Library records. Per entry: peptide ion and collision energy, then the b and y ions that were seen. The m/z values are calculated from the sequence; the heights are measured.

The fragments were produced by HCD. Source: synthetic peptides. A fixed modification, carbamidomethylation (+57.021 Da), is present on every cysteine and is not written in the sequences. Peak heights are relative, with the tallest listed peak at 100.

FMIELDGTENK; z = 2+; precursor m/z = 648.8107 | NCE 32
147.113; I=22 = y1
261.156; I=46 = y2
279.116; I=86 = b2
390.198; I=13 = y3
392.200; I=19 = b3
491.246; I=8 = y4
521.243; I=4 = b4
548.267; I=48 = y5
663.294; I=45 = y6
776.378; I=69 = y7
905.421; I=75 = y8
1018.505; I=100 = y9
1149.546; I=15 = y10

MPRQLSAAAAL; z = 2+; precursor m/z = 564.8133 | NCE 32
132.102; I=35 = y1
203.139; I=48 = y2
274.176; I=4 = y3
345.213; I=1 = y4
357.192; I=6 = b6++
385.202; I=3 = b3
392.710; I=25 = b7++
428.229; I=39 = b8++
463.747; I=17 = b9++
499.266; I=3 = b10++
513.260; I=4 = b4
626.344; I=10 = b5
713.376; I=11 = b6
784.413; I=35 = b7
855.451; I=79 = b8
926.488; I=100 = b9
997.525; I=37 = b10

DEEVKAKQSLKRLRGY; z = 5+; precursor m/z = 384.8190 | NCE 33
182.081; I=38 = y1
239.103; I=3 = y2
245.077; I=15 = b2
302.527; I=2 = y7+++
331.538; I=5 = y8+++
332.698; I=11 = y5++
374.119; I=2 = b3
374.224; I=8 = y9+++
395.204; I=2 = y3
396.746; I=33 = y6++
416.923; I=19 = y10+++
440.602; I=44 = y11+++
453.288; I=20 = y7++
483.300; I=40 = y12+++
496.804; I=100 = y8++
508.288; I=5 = y4
516.323; I=11 = y13+++
560.833; I=81 = y9++
561.328; I=55 = b14+++
624.880; I=24 = y10++
660.399; I=33 = y11++
724.446; I=4 = y12++

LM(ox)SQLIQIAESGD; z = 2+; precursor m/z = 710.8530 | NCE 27
134.045; I=21 = y1
191.066; I=34 = y2
261.127; I=16 = b2
278.098; I=100 = y3
348.159; I=6 = b3
407.141; I=28 = y4
476.217; I=25 = b4
478.178; I=58 = y5
589.301; I=55 = b5
591.262; I=32 = y6
702.385; I=51 = b6
719.321; I=42 = y7
830.444; I=65 = b7
832.405; I=5 = y8
943.528; I=37 = b8
1014.565; I=15 = b9
1143.608; I=11 = b10